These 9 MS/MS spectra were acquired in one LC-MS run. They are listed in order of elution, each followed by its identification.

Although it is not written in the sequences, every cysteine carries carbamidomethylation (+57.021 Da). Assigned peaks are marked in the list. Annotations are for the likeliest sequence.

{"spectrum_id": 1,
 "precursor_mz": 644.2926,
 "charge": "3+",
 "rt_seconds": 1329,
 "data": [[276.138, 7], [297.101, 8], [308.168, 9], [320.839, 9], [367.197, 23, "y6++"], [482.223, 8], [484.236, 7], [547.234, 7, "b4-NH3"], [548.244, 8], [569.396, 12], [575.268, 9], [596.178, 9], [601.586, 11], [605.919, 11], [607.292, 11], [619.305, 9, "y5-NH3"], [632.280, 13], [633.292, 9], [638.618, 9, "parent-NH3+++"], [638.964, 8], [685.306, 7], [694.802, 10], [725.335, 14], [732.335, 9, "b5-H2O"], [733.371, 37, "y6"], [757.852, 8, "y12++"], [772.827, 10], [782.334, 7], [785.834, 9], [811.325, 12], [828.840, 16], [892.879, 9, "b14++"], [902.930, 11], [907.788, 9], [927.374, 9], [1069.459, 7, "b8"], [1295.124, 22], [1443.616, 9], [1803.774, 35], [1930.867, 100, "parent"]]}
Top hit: KCQFWTSMEPHQHSK
Confidence: highly likely

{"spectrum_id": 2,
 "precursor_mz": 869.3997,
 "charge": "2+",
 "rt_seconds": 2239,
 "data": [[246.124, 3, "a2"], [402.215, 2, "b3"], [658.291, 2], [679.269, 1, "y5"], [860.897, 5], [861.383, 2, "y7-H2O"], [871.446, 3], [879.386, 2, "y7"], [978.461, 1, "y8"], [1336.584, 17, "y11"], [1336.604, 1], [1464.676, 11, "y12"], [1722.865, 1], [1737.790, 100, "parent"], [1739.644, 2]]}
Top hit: CLKPCTVTVEEMDR
Confidence: highly likely

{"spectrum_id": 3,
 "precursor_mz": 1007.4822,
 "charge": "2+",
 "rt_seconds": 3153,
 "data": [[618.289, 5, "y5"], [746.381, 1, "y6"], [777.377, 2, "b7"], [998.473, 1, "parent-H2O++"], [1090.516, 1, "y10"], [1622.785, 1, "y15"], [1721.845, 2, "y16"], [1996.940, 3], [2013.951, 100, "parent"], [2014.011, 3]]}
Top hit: YEVTGNLFGDTAKPVCDK
Confidence: highly likely

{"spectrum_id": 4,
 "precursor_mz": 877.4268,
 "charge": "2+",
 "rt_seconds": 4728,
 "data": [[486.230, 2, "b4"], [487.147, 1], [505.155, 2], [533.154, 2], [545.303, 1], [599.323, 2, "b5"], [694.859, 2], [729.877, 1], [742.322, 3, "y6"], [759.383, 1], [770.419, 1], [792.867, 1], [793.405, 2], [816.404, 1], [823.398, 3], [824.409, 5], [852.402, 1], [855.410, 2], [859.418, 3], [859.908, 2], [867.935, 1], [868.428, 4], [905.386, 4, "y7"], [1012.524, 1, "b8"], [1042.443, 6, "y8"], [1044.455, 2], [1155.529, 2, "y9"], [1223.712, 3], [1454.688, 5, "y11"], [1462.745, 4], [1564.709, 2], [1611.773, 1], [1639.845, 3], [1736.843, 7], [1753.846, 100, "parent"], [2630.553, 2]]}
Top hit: GLEWILHYYTDSEK
Confidence: highly likely

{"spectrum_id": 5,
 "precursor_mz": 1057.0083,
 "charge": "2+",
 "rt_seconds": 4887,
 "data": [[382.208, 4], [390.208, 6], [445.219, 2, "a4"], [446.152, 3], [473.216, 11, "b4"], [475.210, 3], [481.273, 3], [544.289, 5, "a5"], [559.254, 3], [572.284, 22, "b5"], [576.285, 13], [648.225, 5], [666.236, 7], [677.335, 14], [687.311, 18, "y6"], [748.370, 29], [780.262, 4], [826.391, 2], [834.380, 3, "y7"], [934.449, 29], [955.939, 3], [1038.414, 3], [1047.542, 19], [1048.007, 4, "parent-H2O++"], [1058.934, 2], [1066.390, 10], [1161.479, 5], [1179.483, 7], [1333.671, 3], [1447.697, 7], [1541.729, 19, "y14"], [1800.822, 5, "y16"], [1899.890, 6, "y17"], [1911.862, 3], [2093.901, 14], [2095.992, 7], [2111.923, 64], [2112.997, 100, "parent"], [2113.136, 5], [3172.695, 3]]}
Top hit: VNVCVPDGPIDLFPGECPK
Confidence: highly likely

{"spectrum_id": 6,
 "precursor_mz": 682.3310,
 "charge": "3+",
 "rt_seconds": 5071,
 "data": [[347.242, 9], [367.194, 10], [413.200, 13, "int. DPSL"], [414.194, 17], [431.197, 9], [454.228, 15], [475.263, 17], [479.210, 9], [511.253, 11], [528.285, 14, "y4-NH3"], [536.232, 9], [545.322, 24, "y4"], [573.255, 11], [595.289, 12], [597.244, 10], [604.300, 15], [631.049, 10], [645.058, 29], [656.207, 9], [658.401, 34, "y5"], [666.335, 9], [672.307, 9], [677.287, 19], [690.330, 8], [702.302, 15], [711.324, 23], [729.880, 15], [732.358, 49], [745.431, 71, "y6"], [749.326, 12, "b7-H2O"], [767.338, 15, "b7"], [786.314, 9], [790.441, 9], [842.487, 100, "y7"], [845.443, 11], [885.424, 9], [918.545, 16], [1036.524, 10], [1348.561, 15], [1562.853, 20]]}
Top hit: LTCTFSGFSSDPSLAWIR
Confidence: highly likely

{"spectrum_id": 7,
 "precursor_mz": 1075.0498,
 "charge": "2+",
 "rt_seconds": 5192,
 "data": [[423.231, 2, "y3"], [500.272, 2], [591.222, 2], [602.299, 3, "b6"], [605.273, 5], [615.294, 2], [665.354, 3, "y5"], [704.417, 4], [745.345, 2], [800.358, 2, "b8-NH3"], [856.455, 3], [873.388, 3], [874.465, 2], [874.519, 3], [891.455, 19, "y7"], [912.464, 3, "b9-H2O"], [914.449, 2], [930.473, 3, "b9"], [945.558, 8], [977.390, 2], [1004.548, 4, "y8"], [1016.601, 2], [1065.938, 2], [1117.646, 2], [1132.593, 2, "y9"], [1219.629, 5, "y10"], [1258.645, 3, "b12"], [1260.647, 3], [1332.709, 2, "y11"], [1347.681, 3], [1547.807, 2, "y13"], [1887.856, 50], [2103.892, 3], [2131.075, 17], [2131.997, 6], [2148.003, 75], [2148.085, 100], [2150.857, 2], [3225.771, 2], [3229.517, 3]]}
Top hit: ALSMQANTISQLPEEIFTR
Confidence: highly likely
Likely also present: ATLDVDEEGTTAAAVTTIEIK, charge 2, m/z 1074.55; its peaks: b5 500.272, b6 615.294, y6 704.417, b8 873.388, y8 874.519, y9 945.558, y10 1016.601, y11 1117.646

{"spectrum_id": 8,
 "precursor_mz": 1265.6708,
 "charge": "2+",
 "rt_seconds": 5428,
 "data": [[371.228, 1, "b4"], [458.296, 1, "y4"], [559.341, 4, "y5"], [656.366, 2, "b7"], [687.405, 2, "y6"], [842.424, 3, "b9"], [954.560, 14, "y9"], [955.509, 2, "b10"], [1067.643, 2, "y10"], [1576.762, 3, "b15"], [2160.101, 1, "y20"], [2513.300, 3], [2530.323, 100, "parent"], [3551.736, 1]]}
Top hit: LSGILGDADISYEEIPGLQTPTLK
Confidence: highly likely

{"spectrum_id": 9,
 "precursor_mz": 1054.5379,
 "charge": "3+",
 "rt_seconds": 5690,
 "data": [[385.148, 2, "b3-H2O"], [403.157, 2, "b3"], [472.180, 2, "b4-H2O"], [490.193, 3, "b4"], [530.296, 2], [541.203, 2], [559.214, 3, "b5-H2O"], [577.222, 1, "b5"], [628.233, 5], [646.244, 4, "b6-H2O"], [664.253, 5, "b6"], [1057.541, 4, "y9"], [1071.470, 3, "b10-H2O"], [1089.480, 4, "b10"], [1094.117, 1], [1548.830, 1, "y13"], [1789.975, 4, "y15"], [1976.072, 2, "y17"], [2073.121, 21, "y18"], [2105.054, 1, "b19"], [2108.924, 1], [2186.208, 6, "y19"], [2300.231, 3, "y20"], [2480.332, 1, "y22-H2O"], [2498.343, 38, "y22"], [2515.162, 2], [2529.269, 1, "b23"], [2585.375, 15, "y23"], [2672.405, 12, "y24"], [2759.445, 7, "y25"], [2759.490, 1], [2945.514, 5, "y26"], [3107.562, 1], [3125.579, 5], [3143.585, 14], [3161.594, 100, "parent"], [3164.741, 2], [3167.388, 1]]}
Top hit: ESWSSSPTNLPSVLQQIHLPIVDQGICR
Confidence: highly likely

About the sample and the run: The proteins were cleaved with trypsin. The mass spectrometer used for acquisition was timsTOF Pro.